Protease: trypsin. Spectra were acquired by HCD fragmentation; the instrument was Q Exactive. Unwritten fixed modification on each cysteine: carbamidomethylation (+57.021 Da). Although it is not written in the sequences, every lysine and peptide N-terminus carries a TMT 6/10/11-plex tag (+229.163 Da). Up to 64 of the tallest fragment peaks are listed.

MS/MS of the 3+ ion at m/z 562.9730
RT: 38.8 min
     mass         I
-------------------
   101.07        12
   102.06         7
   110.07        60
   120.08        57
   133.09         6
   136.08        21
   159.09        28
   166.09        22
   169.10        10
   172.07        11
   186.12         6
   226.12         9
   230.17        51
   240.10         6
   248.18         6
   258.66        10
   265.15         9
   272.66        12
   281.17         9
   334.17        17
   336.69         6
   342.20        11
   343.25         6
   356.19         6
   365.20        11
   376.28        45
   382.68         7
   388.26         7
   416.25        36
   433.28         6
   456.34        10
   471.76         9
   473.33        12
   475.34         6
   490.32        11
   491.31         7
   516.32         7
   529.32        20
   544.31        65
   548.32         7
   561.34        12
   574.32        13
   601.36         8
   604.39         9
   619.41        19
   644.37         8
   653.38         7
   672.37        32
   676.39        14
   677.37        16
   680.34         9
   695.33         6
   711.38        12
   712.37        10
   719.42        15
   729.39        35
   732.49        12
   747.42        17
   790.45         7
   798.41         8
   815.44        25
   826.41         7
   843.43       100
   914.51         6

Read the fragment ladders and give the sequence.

Precursor (3+) at m/z 562.9730: neutral mass 1685.897 Da.

y series, C-terminal end first, starting from the mass of water plus a proton (19.018):
y1 376.28: +357.26 = K(+229.16)
y2 491.31: +115.03 = D
y3 548.32: +57.01 = G
y4 677.37: +129.05 = E
y5 790.45: +113.08 = L/I
Remainder from the last y ion to MH+: 896.45 = residues left unassigned

b series | from N-terminus | start H+ (1.007):
b 574.32: +573.31 = residues left unassigned
b 711.38: +137.06 = H

Across the two ladders, b 711.38 to the complement of y 790.45: 186.08 = W

The steps fix [573.31]HWLEGDK, where a mass stands for residues that they leave open. Mass does not tell L from I, so L stands for either.

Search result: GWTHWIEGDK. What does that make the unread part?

The gap of 573.31 is [TMT6plex]-GWT, calculated 573.311.
Peptide mass: 1685.893 Da (calculated).

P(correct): 0.85
Next best: WGTHWIEGDK - 0.15
Labelled peaks under the best match: [(102.06, "immonium E"), (110.07, "immonium H"), (159.09, "immonium W"), (230.17, "whole tag"), (356.19, "b4++"), (376.28, "y1+"), (491.31, "y2+"), (548.32, "y3+"), (574.32, "b3+"), (677.37, "y4+"), (711.38, "b4+"), (790.45, "y5+")]